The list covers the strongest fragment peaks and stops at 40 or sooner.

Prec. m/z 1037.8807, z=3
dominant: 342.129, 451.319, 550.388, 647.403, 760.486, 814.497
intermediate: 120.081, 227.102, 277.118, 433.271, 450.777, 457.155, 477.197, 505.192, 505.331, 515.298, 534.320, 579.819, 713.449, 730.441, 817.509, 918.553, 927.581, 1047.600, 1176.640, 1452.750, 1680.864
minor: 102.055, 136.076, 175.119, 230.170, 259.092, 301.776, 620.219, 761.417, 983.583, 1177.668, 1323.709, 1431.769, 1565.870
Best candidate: (tmtpro)-QTLLGTEEFEIDPEDYITYVK(tmtpro) (almost certain)
Modified residues: a TMTpro tag on the N-terminus and a TMTpro tag on K21; Calculated mass: 3110.6197 Da; Explained intensity: 82%; Bond coverage: 16 of 20; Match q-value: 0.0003; Precursor neutral mass: 3110.620 Da; Order not fixed by the main ion series: I11-D12, P13-Y16
Labelled peaks: 102.055 (Imm-E), 120.081 (Imm-F), 136.076 (Imm-Y), 227.102 (internal PE), 259.092 (internal EE), 277.118 (internal EF), 342.129 (internal DPE), 433.271 (b1), 451.319 (y1), 457.155 (internal DPED), 505.192 (internal PEDY), 534.320 (b2), 550.388 (y2), 647.403 (b3), 713.449 (y3), 760.486 (b4), 814.497 (y4), 817.509 (b5), 918.553 (b6), 927.581 (y5), 1047.600 (b7), 1176.640 (b8), 1323.709 (b9), 1431.769 (y9), 1452.750 (b10), 1680.864 (b12)

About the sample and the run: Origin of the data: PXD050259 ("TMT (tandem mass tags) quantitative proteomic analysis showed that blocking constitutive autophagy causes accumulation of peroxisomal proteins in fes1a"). The sample was sourced from Arabidopsis thaliana. Nine-day-old seedlings were lysed in SDT buffer, digested with trypsin by FASP, and 100 µg peptides per sample were TMT-labelled. The pooled peptides were fractionated and analysed by LC-MS/MS on a Q Exactive HF. Recorded for this sample: material: seedlings; medium: MS solid medium. Digestion was done with trypsin. The fragmentation method was HCD, and the measurements were made on Q Exactive HF.